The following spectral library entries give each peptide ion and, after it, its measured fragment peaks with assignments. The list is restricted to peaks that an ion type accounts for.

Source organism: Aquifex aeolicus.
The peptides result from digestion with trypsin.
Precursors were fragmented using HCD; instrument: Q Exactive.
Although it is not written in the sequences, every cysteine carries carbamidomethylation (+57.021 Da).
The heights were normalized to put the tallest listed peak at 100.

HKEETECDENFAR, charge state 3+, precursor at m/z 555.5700
175.12(41.4) = y1
245.08(12.6) = internal DE
246.16(25.0) = y2
276.07(15.8) = internal CD
304.15(19.8) = b5-18^2+
368.67(25.3) = b6-18^2+
377.19(16.5) = b3-18
377.67(14.2) = b6^2+
393.22(38.5) = y3
456.19(11.2) = y7^2+
457.69(17.9) = b7^2+
506.24(15.7) = b4-18
507.27(84.8) = y4
515.20(14.1) = b8^2+
524.25(22.1) = b4
607.28(21.3) = b5-18
618.30(30.1) = y5-18
619.29(13.0) = y5-17
625.29(17.0) = b5
636.31(67.8) = y5
751.33(100.0) = y6
754.34(30.8) = b6
893.37(13.0) = y7-18
894.35(11.8) = y7-17
911.37(93.8) = y7
P(correct): 0.99

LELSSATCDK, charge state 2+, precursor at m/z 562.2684
173.13(3.9) = internal LS-28
201.12(10.3) = internal LS
215.14(88.7) = a2
225.12(2.9) = b2-18
228.10(2.4) = internal SSA-18
243.13(98.2) = b2
246.11(2.1) = internal SSA
262.14(7.0) = y2
332.14(3.3) = y6-18^2+
356.22(4.3) = b3
377.11(4.3) = internal TCD
422.17(15.2) = y3
523.22(19.9) = y4
594.25(15.0) = y5
663.28(4.1) = y6-18
681.29(34.0) = y6
750.30(3.5) = y7-18
768.32(80.2) = y7
863.39(8.2) = y8-18
881.40(100.0) = y8
992.43(6.4) = y9-18
1010.44(16.9) = y9
P(correct): 0.99

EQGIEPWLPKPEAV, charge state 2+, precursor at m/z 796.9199
226.15(16.9) = internal PK
240.10(10.2) = b2-18
258.11(16.3) = b2
297.12(16.8) = b3-18
315.13(12.1) = b3
397.22(6.8) = internal PWL
410.20(10.3) = b4-18
415.22(22.3) = y4
640.36(44.7) = y6
753.45(10.4) = y7
953.47(100.0) = b8
1036.58(38.0) = y9
1147.61(6.8) = y10-18
1165.62(9.3) = y10
1335.73(5.8) = y12
P(correct): 0.99

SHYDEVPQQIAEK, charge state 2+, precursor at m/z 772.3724
197.10(15.1) = a2
225.10(100.0) = b2
276.16(8.3) = y2
347.19(15.4) = y3
354.18(17.6) = internal PQQ
388.16(24.9) = b3
460.28(7.0) = y4
467.26(12.0) = internal PQQI
503.19(16.2) = b4
542.74(5.5) = b9^2+
604.24(5.7) = a5
632.23(26.6) = b5
728.86(10.4) = y12^2+
731.30(32.9) = b6
813.45(78.4) = y7
912.51(9.4) = y8
1041.57(7.4) = y9
1084.47(8.0) = b9
1156.59(22.2) = y10
1319.66(47.4) = y11
P(correct): 0.99

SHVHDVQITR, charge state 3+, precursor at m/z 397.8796
175.12(100.0) = y1
225.10(27.9) = b2
231.12(27.4) = b4^2+
288.63(47.3) = b5^2+
324.17(36.5) = b3
352.16(31.5) = internal VHD
389.25(48.2) = y3
517.31(61.6) = y4
576.26(26.8) = b5
P(correct): 0.99

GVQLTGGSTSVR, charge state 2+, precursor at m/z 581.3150
157.10(27.5) = b2
161.09(6.5) = internal ST-28
175.12(21.8) = y1
189.09(5.7) = internal ST
215.14(6.2) = internal LT
257.16(8.7) = a3
285.16(51.4) = b3
373.70(6.7) = y8-18^2+
398.24(7.9) = b4
462.26(6.3) = y4
494.26(22.1) = y10-18^2+
549.30(5.7) = y5
606.32(10.7) = y6
663.34(72.1) = y7
764.39(100.0) = y8
877.48(60.7) = y9
1005.53(11.6) = y10
P(correct): 0.99